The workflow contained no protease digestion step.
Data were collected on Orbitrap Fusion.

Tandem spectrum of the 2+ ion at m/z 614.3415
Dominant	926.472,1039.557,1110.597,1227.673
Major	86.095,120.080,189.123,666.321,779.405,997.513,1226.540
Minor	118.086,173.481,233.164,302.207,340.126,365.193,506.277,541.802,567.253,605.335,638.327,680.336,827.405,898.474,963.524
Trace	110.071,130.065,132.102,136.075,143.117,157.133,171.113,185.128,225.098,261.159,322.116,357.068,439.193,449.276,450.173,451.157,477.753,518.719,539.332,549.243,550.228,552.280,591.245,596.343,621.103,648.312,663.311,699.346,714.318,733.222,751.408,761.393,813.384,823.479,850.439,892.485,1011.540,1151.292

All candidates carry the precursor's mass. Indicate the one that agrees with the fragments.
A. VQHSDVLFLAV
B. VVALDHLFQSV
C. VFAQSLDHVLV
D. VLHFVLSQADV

Answer: A

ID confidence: very strong, 99%
Peak annotations:
- y1, 118.086
- y2, 189.123
- y3, 302.207
- y4, 449.276
- b3, 365.193
- b5, 567.253
- b6, 666.321
- b7, 779.405
- b8, 926.472
- b9, 1039.557
- b10, 1110.597
- y2-H2O, 171.113
- b5-H2O, 549.243
- b5-NH3, 550.228
- b6-H2O, 648.312
- b7-H2O, 761.393
- a6, 638.327
- a7, 751.408
- a8, 898.474
- precursor-H2O++, 605.335
- precursor, 1227.673
- int LA-CO, 157.133
- int LA, 185.128
- int HS, 225.098
- int LF-CO, 233.164
- int LF, 261.159
- int HSD-H2O, 322.116
- int HSD, 340.126
- int HSDV, 439.193
- imm. L/I, 86.095
- imm. H, 110.071
- imm. F, 120.080